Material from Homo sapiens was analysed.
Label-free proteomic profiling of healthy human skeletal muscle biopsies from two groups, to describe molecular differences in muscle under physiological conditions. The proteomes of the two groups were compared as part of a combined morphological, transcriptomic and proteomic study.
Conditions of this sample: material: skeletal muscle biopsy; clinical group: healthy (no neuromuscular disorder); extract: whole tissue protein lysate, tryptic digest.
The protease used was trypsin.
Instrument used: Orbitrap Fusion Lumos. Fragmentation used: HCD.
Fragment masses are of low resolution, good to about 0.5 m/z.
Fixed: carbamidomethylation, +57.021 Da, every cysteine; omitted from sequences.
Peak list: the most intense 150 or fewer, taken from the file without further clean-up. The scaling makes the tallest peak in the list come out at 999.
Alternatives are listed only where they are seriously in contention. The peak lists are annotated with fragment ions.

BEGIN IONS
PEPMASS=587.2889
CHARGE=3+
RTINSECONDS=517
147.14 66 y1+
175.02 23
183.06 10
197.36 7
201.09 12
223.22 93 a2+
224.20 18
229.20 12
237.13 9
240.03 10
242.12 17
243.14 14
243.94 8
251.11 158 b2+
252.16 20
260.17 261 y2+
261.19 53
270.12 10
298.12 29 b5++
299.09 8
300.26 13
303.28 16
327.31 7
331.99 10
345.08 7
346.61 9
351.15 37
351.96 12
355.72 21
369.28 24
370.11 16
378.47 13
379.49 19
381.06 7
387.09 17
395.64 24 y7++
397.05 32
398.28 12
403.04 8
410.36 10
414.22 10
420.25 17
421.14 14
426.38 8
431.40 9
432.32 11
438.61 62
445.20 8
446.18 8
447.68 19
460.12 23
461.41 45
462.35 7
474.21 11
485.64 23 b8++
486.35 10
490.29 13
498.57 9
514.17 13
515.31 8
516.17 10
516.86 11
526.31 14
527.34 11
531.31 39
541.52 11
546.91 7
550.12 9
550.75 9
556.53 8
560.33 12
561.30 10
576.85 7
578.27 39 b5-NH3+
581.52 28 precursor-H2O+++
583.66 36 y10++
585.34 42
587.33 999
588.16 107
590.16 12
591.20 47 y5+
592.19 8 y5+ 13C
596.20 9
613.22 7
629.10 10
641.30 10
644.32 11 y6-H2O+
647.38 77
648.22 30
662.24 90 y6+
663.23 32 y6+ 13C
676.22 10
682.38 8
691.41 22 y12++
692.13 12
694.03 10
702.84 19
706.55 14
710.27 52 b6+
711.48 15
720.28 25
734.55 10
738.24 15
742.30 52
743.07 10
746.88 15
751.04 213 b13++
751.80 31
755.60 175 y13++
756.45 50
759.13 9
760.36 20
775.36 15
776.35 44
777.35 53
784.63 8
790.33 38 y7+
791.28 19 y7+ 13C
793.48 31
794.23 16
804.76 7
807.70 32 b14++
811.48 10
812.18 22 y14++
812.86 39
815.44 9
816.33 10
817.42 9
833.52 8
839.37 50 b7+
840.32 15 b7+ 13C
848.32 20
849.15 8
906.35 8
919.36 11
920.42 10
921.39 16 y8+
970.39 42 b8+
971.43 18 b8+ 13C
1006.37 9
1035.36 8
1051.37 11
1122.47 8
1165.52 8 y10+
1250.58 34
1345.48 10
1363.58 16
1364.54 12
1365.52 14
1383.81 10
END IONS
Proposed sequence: HLKSEDEMKASEDLK 0.99
Share of listed intensity explained: 35%
Protein match: Myoglobin (MB, P02144)
Protein positions: 49-63
Protein's organism: Homo sapiens
Neutral mass: 1758.845 Da
Order not fixed by the main ion series: S4-E5, S11-D13